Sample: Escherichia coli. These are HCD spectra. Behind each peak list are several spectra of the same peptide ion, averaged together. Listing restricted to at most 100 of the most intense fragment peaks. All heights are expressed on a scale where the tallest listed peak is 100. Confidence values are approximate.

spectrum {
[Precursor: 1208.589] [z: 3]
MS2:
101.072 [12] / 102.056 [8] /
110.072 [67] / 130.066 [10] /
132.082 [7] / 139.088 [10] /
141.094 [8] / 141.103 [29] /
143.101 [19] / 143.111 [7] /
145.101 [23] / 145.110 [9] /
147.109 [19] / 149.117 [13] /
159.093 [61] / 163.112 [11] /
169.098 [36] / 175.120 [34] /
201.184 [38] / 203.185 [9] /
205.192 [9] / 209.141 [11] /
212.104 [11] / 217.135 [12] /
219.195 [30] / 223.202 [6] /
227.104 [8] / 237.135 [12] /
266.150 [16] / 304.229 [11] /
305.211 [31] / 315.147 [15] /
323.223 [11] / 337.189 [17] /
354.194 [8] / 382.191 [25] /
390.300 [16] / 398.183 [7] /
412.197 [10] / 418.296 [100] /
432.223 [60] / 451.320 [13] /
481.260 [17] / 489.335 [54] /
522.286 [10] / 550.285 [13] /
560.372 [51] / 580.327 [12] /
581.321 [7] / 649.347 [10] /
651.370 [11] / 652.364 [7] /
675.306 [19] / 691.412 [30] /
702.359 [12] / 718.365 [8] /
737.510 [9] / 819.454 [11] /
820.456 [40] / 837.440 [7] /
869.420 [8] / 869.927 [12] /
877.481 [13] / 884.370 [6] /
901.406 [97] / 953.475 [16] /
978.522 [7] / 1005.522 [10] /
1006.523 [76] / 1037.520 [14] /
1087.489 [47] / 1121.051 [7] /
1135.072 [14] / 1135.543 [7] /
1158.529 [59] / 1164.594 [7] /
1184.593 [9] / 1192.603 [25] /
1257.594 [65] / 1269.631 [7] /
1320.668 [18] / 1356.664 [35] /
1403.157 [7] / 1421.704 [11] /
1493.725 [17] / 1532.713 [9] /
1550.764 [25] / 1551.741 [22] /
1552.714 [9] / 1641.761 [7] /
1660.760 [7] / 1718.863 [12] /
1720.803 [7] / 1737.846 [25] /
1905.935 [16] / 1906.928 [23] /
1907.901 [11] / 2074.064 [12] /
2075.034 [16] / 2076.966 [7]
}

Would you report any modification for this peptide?
Yes, record an iTRAQ 8-plex tag on the N-terminus.

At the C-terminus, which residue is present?
R = arginine.

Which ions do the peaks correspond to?
y1 +R at 175.120 | y3 +QE at 432.223 | y5 +QD at 675.306 | y7 +PE at 901.406 | y8 +W at 1087.489 | y9 +A at 1158.529 | y10 +V at 1257.594 | y11 +V at 1356.664 | y12 +H at 1493.725 | y14 +PF at 1737.846 | y14++ at 869.420 | y16 +PA at 1905.935 | y16++ at 953.475 | y18 +PA at 2074.064 | y18++ at 1037.520 | y26++ at 1532.713 | b1 +[+304.2054]-L at 418.296 | b2 +A at 489.335 | b3 +A at 560.372 | b4 +M at 691.412 | b5 +E at 820.456 | b6 +G at 877.481 | b7 +E at 1006.523 | b8 +W at 1192.603 | b9 +Q at 1320.668 | b10 +T at 1421.704 | b11 +E at 1550.764 | b13 +PA at 1718.863 | y7-NH3 at 884.370 | y14-NH3 at 1720.803 | a1 at 390.300 | a7 at 978.522 | a8 at 1164.594 | internal PA-CO at 141.103 | internal PA at 169.098 | internal HV-CO at 209.141 | internal EP at 227.104 | internal HV at 237.135 | internal PAP at 266.150 | internal WQ at 315.147 | internal PAPA at 337.189 | internal PFH at 382.191 | internal PFHV at 481.260 | internal PAPFH at 550.285 | internal PFHVV at 580.327 | internal PAPFHV at 649.347 | internal PFHVVA at 651.370 | immonium Q at 101.072 | immonium E at 102.056 | immonium H at 110.072 | immonium W at 159.093 | tag ion at 305.211 | internal PFHVV iso1 at 581.321 | internal PFHVVA iso1 at 652.364 | y14++ iso1 at 869.927 | y16 iso1 at 1906.928 | y16 iso2 at 1907.901 | y18 iso1 at 2075.034

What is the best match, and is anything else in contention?
1) [+304.2054]-LAAMEGEWQTEPAPAPFHVVAWPEQDQER 99%

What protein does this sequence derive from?
Cytochrome bd-II ubiquinol oxidase subunit 1 (appC, P26459), residues 253 to 281.

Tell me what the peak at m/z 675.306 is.
Ion: y5. m/z: 675.306. Corresponds to the last 5 residues (QDQER), charge 1+.